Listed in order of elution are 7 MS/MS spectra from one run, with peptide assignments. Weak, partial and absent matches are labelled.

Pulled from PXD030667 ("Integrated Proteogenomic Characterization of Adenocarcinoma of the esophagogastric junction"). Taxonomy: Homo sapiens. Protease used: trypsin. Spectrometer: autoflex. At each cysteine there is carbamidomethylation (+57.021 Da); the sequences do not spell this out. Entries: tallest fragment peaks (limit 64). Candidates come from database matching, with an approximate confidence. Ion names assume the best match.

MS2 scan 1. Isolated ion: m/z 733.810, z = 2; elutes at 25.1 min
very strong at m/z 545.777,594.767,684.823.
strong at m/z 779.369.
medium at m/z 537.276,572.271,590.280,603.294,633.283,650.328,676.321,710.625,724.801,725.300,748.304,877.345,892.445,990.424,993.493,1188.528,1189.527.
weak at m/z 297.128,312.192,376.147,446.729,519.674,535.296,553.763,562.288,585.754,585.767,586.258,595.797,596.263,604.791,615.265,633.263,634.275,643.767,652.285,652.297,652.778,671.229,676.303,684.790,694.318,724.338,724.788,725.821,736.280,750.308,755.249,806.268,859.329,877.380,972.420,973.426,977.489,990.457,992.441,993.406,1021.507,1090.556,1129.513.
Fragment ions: y(4)+ 633.28 | y(5)+ 748.30 | y(6)+ 877.35 | y(7)+ 990.42 | y(9)+ 1188.53 | y(9)++ 594.77 | y(10)++ 652.29 | b(3)+ 376.15 | b(5)+ 590.28 | y(4)-H3PO4+ 535.30 | y(4)-H2O+ 615.27 | y(5)-H3PO4+ 650.33 | y(6)-H3PO4+ 779.37 | y(6)-H2O+ 859.33 | y(7)-H3PO4+ 892.45 | y(7)-H2O+ 972.42 | y(7)-H3PO4++ 446.73 | y(8)-H3PO4+ 993.49 | y(9)-H3PO4+ 1090.56 | y(9)-H3PO4++ 545.78 | y(9)-H2O++ 585.77 | y(9)-NH3++ 586.26 | y(10)-H3PO4++ 603.29 | y(10)-NH3++ 643.77 | b(5)-H2O+ 572.27 | a(5)+ 562.29 | parent-H3PO4++ 684.82 | parent-H2O++ 724.80 | parent-NH3++ 725.30 | int PTI 312.19 | y(7)-H2O+ isotope 973.43
Possible identities:
- YDPTIEDS[Phospho]YRK, 0.99

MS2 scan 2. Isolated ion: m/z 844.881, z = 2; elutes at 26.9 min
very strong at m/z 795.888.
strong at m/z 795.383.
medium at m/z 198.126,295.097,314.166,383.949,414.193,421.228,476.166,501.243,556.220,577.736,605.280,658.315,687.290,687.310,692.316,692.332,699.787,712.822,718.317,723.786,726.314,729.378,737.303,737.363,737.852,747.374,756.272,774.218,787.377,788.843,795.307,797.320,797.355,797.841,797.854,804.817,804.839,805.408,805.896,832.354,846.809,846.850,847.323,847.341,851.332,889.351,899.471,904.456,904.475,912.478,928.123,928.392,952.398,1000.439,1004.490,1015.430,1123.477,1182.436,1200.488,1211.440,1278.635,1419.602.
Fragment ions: y(7)+ 605.28 | y(8)+ 692.32 | y(9)+ 805.41 | y(10)+ 904.48 | y(13)+ 1278.64 | b(2)-H3PO4+ 198.13 | b(4)-H3PO4+ 414.19 | b(6)-H3PO4+ 687.31 | b(8)-H3PO4+ 899.47 | b(10)-H2O+ 1123.48 | parent-H3PO4++ 795.89
Possible identities:
- S[Phospho]KDTCIVISGESGAGK, 0.90

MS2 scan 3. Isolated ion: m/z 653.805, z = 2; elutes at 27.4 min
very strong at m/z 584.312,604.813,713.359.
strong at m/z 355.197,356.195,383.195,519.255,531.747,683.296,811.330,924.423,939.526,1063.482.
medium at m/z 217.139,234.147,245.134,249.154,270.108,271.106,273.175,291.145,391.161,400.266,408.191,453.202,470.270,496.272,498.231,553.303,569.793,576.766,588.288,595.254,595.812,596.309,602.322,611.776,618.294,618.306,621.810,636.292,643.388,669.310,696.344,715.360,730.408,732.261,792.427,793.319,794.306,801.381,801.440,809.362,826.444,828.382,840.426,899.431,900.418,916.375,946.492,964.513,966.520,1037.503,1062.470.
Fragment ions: y(7)+ 828.38 | y(8)+ 899.43 | y(9)+ 1062.47 | y(9)++ 531.75 | y(10)++ 588.29 | b(2)+ 245.13 | b(3)+ 408.19 | y(6)-H3PO4+ 643.39 | y(7)-H3PO4+ 730.41 | y(8)-H3PO4+ 801.44 | y(9)-H3PO4+ 964.51 | a(2)+ 217.14 | parent-H3PO4++ 604.81
Possible identities:
- MIYASS[Phospho]KDAIK, 0.80
- MIYAS[Phospho]SKDAIK, 0.20
Too few site-determining ions to place the modification firmly.

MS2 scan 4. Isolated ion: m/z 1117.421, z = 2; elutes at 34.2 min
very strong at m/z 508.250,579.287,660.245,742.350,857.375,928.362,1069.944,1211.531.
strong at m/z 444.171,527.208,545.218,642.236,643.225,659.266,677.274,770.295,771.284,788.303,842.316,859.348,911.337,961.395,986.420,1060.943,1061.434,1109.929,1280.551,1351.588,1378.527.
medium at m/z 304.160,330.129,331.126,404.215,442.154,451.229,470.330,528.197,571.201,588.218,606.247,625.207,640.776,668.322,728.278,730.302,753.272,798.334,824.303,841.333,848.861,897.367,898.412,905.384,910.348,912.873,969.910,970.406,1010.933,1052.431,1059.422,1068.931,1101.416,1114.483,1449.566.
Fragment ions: y(3)+ 404.22 | y(5)+ 668.32 | y(7)+ 898.41
Possible identities:
- LTS[Phospho]IGS[Phospho]DEDEETETYQEK, 0.35
- LTS[Phospho]IGSDEDEET[Phospho]ETYQEK, 0.05
- LT[Phospho]SIGS[Phospho]DEDEETETYQEK, 0.05
- LT[Phospho]S[Phospho]IGSDEDEETETYQEK, 0.05
Too few site-determining ions to place the modification firmly.

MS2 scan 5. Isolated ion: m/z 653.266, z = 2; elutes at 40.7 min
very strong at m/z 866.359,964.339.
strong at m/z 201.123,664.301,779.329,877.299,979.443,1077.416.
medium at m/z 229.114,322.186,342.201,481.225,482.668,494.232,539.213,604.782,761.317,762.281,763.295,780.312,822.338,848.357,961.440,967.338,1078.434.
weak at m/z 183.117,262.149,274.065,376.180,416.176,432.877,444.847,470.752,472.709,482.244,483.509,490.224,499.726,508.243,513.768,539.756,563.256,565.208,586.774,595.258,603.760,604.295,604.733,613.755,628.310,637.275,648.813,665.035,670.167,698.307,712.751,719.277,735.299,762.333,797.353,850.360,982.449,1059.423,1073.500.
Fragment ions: y(2)+ 322.19 | y(4)+ 494.23 | y(6)+ 762.28 | y(7)+ 877.30 | y(8)+ 964.34 | y(8)++ 482.67 | y(9)+ 1077.42 | y(9)++ 539.21 | b(2)+ 229.11 | b(3)+ 342.20 | y(5)-H3PO4+ 563.26 | y(6)-H3PO4+ 664.30 | y(7)-H3PO4+ 779.33 | y(8)-H3PO4+ 866.36 | y(9)-H3PO4+ 979.44 | y(9)-H2O+ 1059.42 | y(9)-H3PO4++ 490.22 | a(2)+ 201.12
Possible identities:
- DIISDTS[Phospho]GDFR, 0.85
- DIISDT[Phospho]SGDFR, 0.15
Too few site-determining ions to place the modification firmly.

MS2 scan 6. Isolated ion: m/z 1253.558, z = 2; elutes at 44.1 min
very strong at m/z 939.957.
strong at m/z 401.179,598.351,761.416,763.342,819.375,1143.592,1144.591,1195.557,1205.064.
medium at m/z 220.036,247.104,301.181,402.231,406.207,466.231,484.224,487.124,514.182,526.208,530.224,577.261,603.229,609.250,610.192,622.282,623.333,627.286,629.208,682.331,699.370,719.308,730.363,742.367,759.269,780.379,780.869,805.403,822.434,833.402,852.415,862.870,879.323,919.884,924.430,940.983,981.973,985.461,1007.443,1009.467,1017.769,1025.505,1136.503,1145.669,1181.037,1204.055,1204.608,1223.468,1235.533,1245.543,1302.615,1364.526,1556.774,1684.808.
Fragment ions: y(3)+ 301.18 | y(4)+ 402.23 | y(6)+ 598.35 | y(7)+ 761.42 | y(11)+ 1143.59 | y(15)+ 1556.77 | y(17)+ 1684.81 | y(19)++ 939.96 | b(8)+ 879.32 | y(16)-H2O++ 805.40 | b(5)-H3PO4+ 530.22 | b(5)-H2O+ 610.19 | b(6)-H3PO4+ 627.29 | y(11)+ isotope 1144.59
Possible identities:
- EPGYT[Phospho]PPGAGNQNPPGMYPVTGPK, 0.80
- EPGY[Phospho]TPPGAGNQNPPGMYPVTGPK, 0.10
Too few site-determining ions to place the modification firmly.

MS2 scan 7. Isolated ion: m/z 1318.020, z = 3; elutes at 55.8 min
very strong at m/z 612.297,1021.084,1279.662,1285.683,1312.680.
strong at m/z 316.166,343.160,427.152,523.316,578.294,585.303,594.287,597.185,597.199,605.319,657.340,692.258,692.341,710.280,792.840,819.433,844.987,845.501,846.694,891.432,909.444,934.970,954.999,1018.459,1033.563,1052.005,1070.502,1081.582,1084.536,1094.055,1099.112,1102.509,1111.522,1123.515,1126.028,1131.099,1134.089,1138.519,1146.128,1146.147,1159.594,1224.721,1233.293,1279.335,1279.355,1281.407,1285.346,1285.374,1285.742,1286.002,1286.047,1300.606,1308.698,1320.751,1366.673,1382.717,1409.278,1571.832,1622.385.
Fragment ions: y(23)++ 1146.15 | y(26)++ 1308.70 | b(6)+ 597.19 | b(7)+ 710.28 | b(11)+ 1138.52 | b(7)-H3PO4+ 612.30 | b(7)-H2O+ 692.26 | b(22)-H3PO4++ 1084.54 | b(26)-H2O++ 1300.61 | parent-H3PO4+++ 1285.35 | parent-H3PO4+++ isotope 1285.68
Possible identities:
- S[Phospho]PASSSLPAFLPTTHSPPGPQQPPASLPGLTAQPLLSPK, 0.45
- SPASS[Phospho]SLPAFLPTTHSPPGPQQPPASLPGLTAQPLLSPK, 0.05
Too few site-determining ions to place the modification firmly.